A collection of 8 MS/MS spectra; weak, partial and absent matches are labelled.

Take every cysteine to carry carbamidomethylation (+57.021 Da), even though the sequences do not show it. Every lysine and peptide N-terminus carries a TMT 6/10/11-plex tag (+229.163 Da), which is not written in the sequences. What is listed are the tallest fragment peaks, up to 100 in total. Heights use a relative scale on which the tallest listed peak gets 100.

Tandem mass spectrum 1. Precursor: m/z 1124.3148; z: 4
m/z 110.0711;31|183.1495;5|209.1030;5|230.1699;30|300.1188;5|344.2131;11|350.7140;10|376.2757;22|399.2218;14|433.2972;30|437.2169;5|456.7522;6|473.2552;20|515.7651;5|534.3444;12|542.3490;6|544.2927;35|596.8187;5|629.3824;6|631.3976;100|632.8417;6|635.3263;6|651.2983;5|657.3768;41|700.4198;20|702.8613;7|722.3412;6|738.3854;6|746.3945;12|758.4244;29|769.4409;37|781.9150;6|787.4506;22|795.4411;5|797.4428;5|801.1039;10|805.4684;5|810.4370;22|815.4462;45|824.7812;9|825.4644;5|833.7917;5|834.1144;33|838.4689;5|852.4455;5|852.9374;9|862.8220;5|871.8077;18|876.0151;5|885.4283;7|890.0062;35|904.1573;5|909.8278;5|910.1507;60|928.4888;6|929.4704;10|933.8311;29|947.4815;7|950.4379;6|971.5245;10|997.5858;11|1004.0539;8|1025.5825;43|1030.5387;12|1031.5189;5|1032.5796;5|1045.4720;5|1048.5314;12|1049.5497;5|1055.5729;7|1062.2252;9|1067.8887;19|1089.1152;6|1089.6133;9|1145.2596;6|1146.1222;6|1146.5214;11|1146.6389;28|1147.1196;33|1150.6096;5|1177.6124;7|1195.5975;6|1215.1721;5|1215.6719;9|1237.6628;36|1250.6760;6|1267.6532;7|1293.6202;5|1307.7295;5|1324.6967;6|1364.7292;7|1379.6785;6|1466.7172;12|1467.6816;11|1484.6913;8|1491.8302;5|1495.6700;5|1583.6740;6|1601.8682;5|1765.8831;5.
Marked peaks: 631.40 is y4; 910.15 is b22+++; 815.45 is b6; 1025.58 is b8; 657.38 is b4; 1237.66 is b10; 890.01 is b13++; 544.29 is b3; 834.11 is b20+++; 110.07 is imm(H); 230.17 is intact tag; 433.30 is y2; 933.83 is b23+++; 758.42 is b5; 376.28 is y1; 810.44 is b19+++; 787.45 is y6-H3PO4; 473.26 is b2; 700.42 is y5-H3PO4; 1067.89 is b27+++; 871.81 is b21+++; 1048.53 is y8-H3PO4; 534.34 is y3; 997.59 is a8; 344.21 is b1; 971.52 is b24+++; 350.71 is y5-H3PO4++; 1089.61 is b17++ 13C; 1004.05 is b15++; 1484.69 is y12-H3PO4; 947.48 is y7-H3PO4; 1364.73 is b22++; 885.43 is y6; 1250.68 is b20++; 629.38 is a4; 1195.60 is y9-H3PO4; 1089.12 is b17++; 1324.70 is b11; 542.35 is internal SPK; 209.10 is internal HA; 300.12 is internal PDS; 437.22 is internal IDHA; 797.44 is b6-H2O
Proposed sequence: NEAITGPLPDSPKPMGIDHAIDALSSDFTCSS[Phospho]PTGK, 98%
Chemical formula: C183[13C]12H313N45[15N]3O66PS2

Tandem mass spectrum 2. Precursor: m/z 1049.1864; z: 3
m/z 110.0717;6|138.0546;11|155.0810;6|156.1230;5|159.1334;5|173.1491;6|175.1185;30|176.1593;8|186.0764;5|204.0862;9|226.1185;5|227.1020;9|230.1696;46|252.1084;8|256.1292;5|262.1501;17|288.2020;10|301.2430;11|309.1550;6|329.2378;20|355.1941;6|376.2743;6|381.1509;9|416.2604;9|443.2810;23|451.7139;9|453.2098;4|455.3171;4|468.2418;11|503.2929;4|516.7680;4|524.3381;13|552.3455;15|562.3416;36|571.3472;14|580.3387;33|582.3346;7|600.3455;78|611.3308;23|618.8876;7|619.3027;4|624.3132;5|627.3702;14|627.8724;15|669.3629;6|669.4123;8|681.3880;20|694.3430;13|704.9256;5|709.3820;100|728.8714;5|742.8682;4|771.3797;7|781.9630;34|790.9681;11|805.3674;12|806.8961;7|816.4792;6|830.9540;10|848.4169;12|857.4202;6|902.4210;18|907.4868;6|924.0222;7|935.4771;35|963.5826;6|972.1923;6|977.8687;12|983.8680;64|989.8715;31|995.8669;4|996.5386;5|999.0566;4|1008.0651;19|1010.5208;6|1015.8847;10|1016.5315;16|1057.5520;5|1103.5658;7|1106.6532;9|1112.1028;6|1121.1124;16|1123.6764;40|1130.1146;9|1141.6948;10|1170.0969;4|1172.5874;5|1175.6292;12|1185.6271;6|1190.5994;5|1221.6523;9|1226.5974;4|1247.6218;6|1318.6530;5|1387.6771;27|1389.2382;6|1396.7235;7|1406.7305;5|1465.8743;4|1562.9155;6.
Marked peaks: 709.38 is b4; 600.35 is y5; 230.17 is intact tag; 1123.68 is y8-H3PO4; 562.34 is y8-H3PO4++; 935.48 is b6; 781.96 is y13-H3PO4++; 580.34 is b3; 175.12 is y1; 1387.68 is b12-H3PO4; 443.28 is b2; 611.33 is y8++; 681.39 is a4; 329.24 is b1; 1016.53 is p-H3PO4+++; 552.35 is a3; 694.34 is b12-H3PO4++; 301.24 is a1; 468.24 is b6++; 830.95 is y13++; 288.20 is y2; 381.15 is internal NHE; 416.26 is y3; 1221.65 is y8; 227.10 is internal EP; 252.11 is internal NH; 669.41 is y10-H3PO4++; 1103.57 is b8; 771.38 is b14-H3PO4++; 806.90 is b15-H3PO4++; 582.33 is y5-H2O; 618.89 is y9-H3PO4++; 907.49 is a6; 110.07 is imm(H); 1247.62 is b10; 857.42 is b16-H3PO4++; 669.36 is y6-H3PO4; 155.08 is internal PG; 1562.92 is y13-H3PO4; 355.19 is b4++; 1190.60 is b9; 226.12 is internal PGA; 1318.65 is b11; 624.31 is b10++; 256.13 is internal PAS; 1172.59 is b9-H2O; 704.93 is y11-H3PO4++; 742.87 is b13-H3PO4++; 1170.10 is y21-H3PO4++; 503.29 is y4; 455.32 is internal PK; 516.77 is b7++; 1465.87 is y12-H3PO4
Proposed sequence: VNHEPEPASGAS[Phospho]PGATIPKS[Phospho]PSQLR, 99%
Chemical formula: C124[13C]8H217N35[15N]2O47P2
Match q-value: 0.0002

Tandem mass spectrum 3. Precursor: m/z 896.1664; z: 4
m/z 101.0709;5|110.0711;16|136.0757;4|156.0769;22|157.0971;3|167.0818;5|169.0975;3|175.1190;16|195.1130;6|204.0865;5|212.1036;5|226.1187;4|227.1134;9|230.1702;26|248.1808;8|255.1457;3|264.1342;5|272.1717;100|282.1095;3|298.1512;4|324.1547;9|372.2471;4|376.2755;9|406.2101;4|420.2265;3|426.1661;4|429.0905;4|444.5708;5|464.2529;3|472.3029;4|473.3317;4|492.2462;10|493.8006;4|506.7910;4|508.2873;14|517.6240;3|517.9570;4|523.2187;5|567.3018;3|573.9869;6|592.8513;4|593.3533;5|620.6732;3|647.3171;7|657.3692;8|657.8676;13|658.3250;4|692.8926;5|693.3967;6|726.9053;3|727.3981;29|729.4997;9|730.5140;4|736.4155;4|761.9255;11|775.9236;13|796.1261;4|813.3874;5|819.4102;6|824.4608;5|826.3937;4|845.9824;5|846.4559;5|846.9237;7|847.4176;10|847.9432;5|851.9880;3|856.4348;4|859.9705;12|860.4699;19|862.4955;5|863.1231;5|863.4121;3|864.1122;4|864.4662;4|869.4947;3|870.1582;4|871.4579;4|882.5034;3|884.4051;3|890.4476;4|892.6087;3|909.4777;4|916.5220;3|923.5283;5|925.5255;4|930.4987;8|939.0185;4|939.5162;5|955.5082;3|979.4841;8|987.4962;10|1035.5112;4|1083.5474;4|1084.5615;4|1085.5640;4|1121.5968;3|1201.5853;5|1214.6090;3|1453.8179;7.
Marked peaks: 272.17 is y2; 727.40 is b10-H3PO4++; 230.17 is intact tag; 860.47 is b13-H3PO4++ 13C; 175.12 is y1; 775.92 is b11-H3PO4++; 657.87 is b8++ 13C; 859.97 is b13-H3PO4++; 987.50 is y9; 729.50 is b3; 324.15 is y5++; 657.37 is b8++; 979.48 is b15-NH3++; 647.32 is y5; 1453.82 is b10-H3PO4; 693.40 is b9++ 13C; 819.41 is y7; 939.52 is b15-H3PO4++ 13C; 593.35 is b7++ 13C; 824.46 is b12-H3PO4++; 692.89 is b9++; 1085.56 is y10 13C; 136.08 is imm(Y); 1084.56 is y10; 890.45 is y8; 592.85 is b7++; 493.80 is b5++; 939.02 is b15-H3PO4++; 372.25 is b2; 255.15 is y2-NH3
Proposed sequence: AAKPCPTEAS[Phospho]PPAASPSGDS[Phospho]PPATAPYDPR, 55%; else AAKPCPTEAS[Phospho]PPAAS[Phospho]PSGDSPPATAPYDPR, 30%; else AAKPCPTEAS[Phospho]PPAASPS[Phospho]GDSPPATAPYDPR, 10%

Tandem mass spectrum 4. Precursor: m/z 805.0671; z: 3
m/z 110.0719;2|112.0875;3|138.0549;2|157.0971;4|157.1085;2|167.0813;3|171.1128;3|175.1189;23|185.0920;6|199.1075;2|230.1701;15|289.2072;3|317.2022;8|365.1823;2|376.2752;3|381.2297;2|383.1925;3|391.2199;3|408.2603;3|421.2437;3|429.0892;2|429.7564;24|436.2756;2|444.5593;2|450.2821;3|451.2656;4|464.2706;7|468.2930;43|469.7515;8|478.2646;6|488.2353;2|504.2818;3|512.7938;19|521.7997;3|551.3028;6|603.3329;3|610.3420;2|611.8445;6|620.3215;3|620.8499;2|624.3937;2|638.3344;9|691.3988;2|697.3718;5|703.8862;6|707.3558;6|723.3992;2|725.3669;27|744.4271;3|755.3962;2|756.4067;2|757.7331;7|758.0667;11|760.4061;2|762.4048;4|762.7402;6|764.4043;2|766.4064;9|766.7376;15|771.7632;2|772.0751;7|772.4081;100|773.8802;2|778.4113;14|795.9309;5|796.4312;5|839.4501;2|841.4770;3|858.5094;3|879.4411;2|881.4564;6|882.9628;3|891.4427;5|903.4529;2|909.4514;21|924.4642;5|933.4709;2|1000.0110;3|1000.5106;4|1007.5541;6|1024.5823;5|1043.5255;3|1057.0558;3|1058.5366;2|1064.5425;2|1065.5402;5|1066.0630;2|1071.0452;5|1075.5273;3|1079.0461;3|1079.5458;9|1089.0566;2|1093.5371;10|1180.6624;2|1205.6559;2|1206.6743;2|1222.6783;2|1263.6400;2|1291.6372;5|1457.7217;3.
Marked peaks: 772.41 is p-H3PO4+++; 468.29 is y4; 725.37 is b5; 429.76 is y7++; 175.12 is y1; 909.45 is b7; 512.79 is y9-H3PO4++; 230.17 is intact tag; 1093.54 is b9; 638.33 is b4; 317.20 is b1; 464.27 is b2; 707.36 is b5-H2O; 185.09 is internal SP; 703.89 is y13-H3PO4++; 881.46 is a7; 611.84 is y11-H3PO4++; 551.30 is b3; 1291.64 is b11; 924.46 is b16-H3PO4++; 1071.05 is b19-H3PO4++; 796.43 is y15-H3PO4++ 13C; 697.37 is a5; 1024.58 is y9-H3PO4; 891.44 is b7-H2O; 1065.54 is a9; 795.93 is y15-H3PO4++; 157.10 is internal SP-CO; 451.27 is y4-NH3; 1000.51 is y19-H3PO4++ 13C; 167.08 is internal SP-H2O; 112.09 is imm(R-NH3); 1075.53 is b9-H2O; 289.21 is a1; 171.11 is internal PT-CO; 841.48 is y7-NH3; 421.24 is y7-NH3++; 744.43 is y6-NH3; 882.96 is y17-H3PO4++; 383.19 is internal PSPT; 450.28 is y4-H2O; 1000.01 is y19-H3PO4++; 620.32 is b4-H2O; 858.51 is y7; 1457.72 is b13-H3PO4; 391.22 is internal PHR; 199.11 is internal PT; 839.45 is y16-H3PO4++; 610.34 is a4; 157.11 is y1-H2O; 1222.68 is y11-H3PO4; 110.07 is imm(H); 624.39 is y5; 436.28 is a2; 1263.64 is a11; 381.23 is y6++
Proposed sequence: SFSSSPSPSPTPS[Phospho]PHRPPVR, 95%
Chemical formula: C100[13C]4H163N29[15N]O34P

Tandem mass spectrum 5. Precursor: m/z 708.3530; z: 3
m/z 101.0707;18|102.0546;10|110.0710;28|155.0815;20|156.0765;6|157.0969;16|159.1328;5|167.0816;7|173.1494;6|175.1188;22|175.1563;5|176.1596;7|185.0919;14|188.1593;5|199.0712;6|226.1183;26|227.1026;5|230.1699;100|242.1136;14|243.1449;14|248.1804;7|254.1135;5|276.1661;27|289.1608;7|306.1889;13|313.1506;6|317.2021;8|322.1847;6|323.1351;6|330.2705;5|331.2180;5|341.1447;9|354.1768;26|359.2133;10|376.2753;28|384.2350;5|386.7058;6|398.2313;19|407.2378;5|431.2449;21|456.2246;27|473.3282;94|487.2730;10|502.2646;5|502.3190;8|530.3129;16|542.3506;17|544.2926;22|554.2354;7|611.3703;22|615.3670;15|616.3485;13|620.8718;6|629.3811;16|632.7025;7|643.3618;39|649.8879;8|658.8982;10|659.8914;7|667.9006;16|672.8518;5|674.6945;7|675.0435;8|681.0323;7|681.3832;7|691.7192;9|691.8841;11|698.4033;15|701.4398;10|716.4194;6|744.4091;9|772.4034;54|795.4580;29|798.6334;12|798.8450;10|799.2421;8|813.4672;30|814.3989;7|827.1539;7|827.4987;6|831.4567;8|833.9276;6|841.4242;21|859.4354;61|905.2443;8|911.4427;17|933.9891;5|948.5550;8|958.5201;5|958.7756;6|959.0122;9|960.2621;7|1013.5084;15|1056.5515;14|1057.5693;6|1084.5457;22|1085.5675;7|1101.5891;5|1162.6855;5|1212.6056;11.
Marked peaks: 230.17 is intact tag; 473.33 is y2; 859.44 is b6; 772.40 is b5; 643.36 is b4; 813.47 is y6-H3PO4; 376.28 is y1; 456.22 is y6++; 354.18 is internal PGAQ; 226.12 is internal PGA; 544.29 is b3; 1084.55 is b9; 841.42 is b6-H2O; 101.07 is imm(Q); 911.44 is y6; 542.35 is y3-H3PO4; 629.38 is y4-H3PO4; 1013.51 is b8; 615.37 is a4; 242.11 is internal SPG; 1056.55 is a9; 1212.61 is b10; 102.05 is imm(E); 359.21 is b1; 487.27 is b2; 744.41 is a5; 313.15 is internal QPS; 833.93 is y15-H3PO4++; 716.42 is y5-H3PO4; 331.22 is a1; 407.24 is y6-H3PO4++
Proposed sequence: EQGVESPGAQPSSS[Phospho]PK, 95%
Chemical formula: C81[13C]8H146N21[15N]2O34P

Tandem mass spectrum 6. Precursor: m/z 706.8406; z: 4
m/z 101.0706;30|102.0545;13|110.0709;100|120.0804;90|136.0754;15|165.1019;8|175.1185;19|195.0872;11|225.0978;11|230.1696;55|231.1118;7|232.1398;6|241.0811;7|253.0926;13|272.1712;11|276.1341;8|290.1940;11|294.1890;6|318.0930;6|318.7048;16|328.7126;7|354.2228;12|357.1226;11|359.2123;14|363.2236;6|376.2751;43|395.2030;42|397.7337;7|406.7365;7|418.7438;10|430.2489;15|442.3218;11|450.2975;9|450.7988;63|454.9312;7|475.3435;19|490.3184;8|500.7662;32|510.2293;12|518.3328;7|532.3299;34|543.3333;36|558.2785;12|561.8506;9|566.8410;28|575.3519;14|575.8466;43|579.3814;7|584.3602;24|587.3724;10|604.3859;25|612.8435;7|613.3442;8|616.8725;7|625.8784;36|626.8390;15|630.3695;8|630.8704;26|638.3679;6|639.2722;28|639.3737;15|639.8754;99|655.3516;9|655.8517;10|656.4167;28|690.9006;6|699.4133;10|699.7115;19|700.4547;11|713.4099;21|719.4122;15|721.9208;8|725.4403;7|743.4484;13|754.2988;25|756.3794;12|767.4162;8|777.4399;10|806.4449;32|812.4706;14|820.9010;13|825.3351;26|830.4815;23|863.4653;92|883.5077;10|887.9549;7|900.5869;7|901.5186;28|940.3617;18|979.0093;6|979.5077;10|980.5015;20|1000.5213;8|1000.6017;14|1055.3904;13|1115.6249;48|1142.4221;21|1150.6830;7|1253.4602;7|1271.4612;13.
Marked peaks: 639.88 is b7++; 120.08 is imm(F); 450.80 is b4++; 230.17 is intact tag; 575.85 is b6++; 395.20 is y3; 532.33 is b5++; 101.07 is imm(Q); 566.84 is b6-H2O++; 639.27 is y5; 630.87 is b7-H2O++; 825.34 is y7; 754.30 is y6; 1142.42 is y10; 713.41 is b8++; 175.12 is y1; 940.36 is y8; 136.08 is imm(Y); 1055.39 is y9; 1271.46 is y11; 102.05 is imm(E); 510.23 is y4; 777.44 is b9++; 1150.68 is b6; 900.59 is b4; 1253.46 is y11-H2O; 232.14 is y2; 318.09 is internal SDD
Proposed sequence: KVVDYSQFQESDDADEDYGR, 99%
Chemical formula: C116[13C]8H184N28[15N]2O45
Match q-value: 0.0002

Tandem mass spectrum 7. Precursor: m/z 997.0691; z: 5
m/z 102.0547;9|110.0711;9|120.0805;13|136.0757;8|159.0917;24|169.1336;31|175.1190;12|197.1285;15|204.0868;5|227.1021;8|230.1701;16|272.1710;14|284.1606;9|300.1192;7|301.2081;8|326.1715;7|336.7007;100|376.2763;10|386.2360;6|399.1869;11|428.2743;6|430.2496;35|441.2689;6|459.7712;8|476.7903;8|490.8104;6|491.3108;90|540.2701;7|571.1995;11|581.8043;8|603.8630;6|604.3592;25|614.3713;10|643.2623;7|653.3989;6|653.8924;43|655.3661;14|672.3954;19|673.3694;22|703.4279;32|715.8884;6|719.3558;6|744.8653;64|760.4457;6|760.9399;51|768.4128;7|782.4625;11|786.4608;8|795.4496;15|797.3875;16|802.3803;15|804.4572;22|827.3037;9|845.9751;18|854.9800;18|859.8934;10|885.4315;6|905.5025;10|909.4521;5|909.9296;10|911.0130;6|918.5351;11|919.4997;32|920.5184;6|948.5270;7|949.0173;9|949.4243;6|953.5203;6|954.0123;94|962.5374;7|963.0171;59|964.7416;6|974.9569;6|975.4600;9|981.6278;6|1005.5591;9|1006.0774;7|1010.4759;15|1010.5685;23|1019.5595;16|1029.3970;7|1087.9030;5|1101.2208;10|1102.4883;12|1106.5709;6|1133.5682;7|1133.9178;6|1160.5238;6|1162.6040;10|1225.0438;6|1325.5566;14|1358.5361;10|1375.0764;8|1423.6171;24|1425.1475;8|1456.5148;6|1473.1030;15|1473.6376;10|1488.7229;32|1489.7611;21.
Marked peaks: 336.70 is y5++; 954.01 is b14-H2O++; 491.31 is b5++; 744.87 is y12++; 963.02 is b14++; 760.94 is b10++; 653.89 is b8++; 430.25 is b2; 919.50 is b13++; 1488.72 is y12; 703.43 is b9++; 169.13 is internal PV-CO; 604.36 is b7++; 1423.62 is y25-H3PO4++; 804.46 is b11++; 672.40 is y5; 854.98 is b12++; 845.98 is b12-H2O++; 230.17 is intact tag; 1019.56 is b15++; 1010.48 is y17++; 802.38 is y13++; 197.13 is internal PV; 795.45 is b11-H2O++; 272.17 is y2; 655.37 is y5-NH3; 1325.56 is y23-H3PO4++; 120.08 is imm(F); 1102.49 is y19-H3PO4++; 175.12 is y1; 918.54 is y7; 399.19 is internal PVSD; 571.20 is internal PNDED; 1162.60 is y9; 859.89 is y14++; 102.05 is imm(E); 284.16 is internal PVS; 975.46 is y16++ 13C; 227.10 is internal EP; 581.80 is y9++; 301.21 is b1; 459.77 is y7++; 540.27 is internal PEVVD; 326.17 is internal PEV; 643.26 is internal PVSDED; 974.96 is y16++; 386.24 is y6++; 428.27 is y3
Proposed sequence: AEPPKPEVVDSTESIPVSDEDS[Phospho]DAMVDDPNDEDFVPFRPR, 75%; else AEPPKPEVVDSTESIPVS[Phospho]DEDSDAMVDDPNDEDFVPFRPR, 20%

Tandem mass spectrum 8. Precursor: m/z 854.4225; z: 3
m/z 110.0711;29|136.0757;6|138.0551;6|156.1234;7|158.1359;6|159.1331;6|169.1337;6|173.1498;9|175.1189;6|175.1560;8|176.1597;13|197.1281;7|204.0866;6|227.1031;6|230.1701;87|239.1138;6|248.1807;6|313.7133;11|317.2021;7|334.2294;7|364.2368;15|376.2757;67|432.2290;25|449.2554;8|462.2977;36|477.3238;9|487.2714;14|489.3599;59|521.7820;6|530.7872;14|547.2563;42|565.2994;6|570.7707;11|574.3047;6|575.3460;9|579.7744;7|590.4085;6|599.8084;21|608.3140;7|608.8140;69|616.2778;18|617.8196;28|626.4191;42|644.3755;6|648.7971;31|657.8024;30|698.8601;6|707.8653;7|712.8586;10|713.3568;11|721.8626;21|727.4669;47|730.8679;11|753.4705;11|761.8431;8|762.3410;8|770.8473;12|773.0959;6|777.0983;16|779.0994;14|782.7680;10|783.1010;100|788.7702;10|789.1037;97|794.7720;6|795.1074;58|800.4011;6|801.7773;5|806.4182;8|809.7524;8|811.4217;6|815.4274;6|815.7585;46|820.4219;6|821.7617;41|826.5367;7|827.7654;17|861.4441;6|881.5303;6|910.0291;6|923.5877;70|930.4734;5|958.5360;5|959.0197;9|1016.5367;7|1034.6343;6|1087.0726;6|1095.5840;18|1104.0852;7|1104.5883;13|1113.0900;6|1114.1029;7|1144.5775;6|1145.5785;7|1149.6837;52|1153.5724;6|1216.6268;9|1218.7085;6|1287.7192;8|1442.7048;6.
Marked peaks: 230.17 is intact tag; 923.59 is y6; 376.28 is y1; 489.36 is y2; 1149.68 is y8; 727.47 is y4; 547.26 is b3; 626.42 is y3; 821.76 is p-H3PO4+++; 462.30 is y6++; 657.80 is b8-H3PO4++; 110.07 is imm(H); 432.23 is b2; 616.28 is b4-H3PO4; 364.24 is y4++; 530.79 is b6-H3PO4++; 487.27 is b5-H3PO4++; 770.85 is b10-H3PO4++; 313.71 is y3++; 570.77 is b6-H2O++; 575.35 is y8++; 959.02 is y13-H3PO4++; 579.77 is b6++; 826.54 is y5; 317.20 is b1; 1016.54 is y14-H3PO4++; 197.13 is internal PV; 239.11 is internal TH; 574.30 is b7-H3PO4++; 227.10 is internal PE; 169.13 is internal PV-CO; 1218.71 is y9-H3PO4
Proposed sequence: SDDS[Phospho]KSSS[Phospho]PEPVTHLK, 95%
Chemical formula: C95[13C]12H178N23[15N]3O41P2

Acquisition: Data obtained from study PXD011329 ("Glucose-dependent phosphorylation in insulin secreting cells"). The analysed material came from Rattus norvegicus. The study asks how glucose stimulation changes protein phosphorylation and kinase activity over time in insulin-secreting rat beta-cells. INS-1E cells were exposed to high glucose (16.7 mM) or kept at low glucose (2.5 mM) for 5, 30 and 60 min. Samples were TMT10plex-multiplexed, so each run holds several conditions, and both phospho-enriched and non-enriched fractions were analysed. RIPA lysis, TCEP reduction, iodoacetamide alkylation, methanol/chloroform precipitation, trypsin/LysC digestion, TMT10plex labelling and pooling, TiO2 phosphopeptide enrichment; nano RP-LC MS/MS on an LTQ Orbitrap Elite with C18 PepMap columns. Cleavage enzyme: trypsin. Instrument used: LTQ Orbitrap Elite.